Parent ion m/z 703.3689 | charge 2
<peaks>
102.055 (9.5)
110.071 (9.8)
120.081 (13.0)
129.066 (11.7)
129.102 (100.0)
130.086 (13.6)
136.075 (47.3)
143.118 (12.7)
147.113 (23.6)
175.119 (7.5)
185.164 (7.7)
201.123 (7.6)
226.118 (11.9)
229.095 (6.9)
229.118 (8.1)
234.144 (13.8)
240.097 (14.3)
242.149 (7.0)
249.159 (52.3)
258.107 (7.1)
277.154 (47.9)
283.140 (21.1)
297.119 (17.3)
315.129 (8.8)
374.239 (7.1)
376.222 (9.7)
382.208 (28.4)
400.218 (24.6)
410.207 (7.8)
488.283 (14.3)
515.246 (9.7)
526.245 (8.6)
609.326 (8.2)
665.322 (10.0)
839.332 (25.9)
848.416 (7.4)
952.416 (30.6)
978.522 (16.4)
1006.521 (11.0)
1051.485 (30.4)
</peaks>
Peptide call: EQGILQQGELYK
Match probability: 90%
Mods: none
Elemental formula: C62H100N16O21
Calculated mass: 1404.7249 Da
Error: -1.2 ppm
Backbone bonds with an ion: 5 of 11
Protein: 26S proteasome non-ATPase regulatory subunit 11 (Rpn6, Q7KLV9)
Residues: 47-58
Species: Drosophila melanogaster
Fragment assignments:
102.06 a1
129.10 y1-H2O
130.09 y1-NH3
136.08 imm. Y
147.11 y1
240.10 b2-H2O
258.11 b2
297.12 b3-H2O
315.13 b3
410.21 b4-H2O
609.33 y5
848.42 y7-NH3
978.52 y8

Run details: Sample species: Drosophila melanogaster. The enzyme used for digestion was trypsin. Which instrument and fragmentation? Q Exactive and HCD.